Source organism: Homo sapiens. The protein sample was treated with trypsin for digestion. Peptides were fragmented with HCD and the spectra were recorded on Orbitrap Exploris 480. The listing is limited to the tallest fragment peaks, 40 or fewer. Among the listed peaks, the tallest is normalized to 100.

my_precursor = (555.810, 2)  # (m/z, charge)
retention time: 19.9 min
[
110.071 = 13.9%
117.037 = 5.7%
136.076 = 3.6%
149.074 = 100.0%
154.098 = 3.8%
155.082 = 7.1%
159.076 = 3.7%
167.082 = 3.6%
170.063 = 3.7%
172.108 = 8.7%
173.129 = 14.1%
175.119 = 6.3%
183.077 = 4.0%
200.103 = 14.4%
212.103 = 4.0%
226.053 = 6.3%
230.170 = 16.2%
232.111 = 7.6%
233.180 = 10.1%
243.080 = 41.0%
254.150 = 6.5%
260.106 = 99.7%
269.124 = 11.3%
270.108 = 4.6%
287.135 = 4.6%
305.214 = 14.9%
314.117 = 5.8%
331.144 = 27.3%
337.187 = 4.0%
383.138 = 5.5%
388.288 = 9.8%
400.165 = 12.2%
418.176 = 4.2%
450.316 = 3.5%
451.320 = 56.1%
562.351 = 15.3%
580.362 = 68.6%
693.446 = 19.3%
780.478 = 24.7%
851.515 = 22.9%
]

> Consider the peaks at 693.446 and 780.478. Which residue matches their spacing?
The gap equals 87.032 and corresponds to serine (S), which has a residue mass of 87.032.

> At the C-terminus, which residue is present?
K, lysine.

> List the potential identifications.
{"MQASIEK[TMTpro]": 0.99}

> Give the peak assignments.
y1 451.320; y2 580.362; y3 693.446; y4 780.478; y5 851.515; b2 260.106; b3 331.144; b4 418.176; y2-H2O 562.351; b2-NH3 243.080; b3-NH3 314.117; b4-H2O 400.165; a2 232.111; internal AS 159.076; internal QA-CO 172.108; internal QA 200.103; internal QAS-H2O 269.124; internal QAS 287.135; tag ion 305.214

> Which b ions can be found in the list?
b2, b3 and b4.

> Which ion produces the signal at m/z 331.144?
That peak, m/z 331.144, is b3: the first 3 residues (MQA), charge 1+.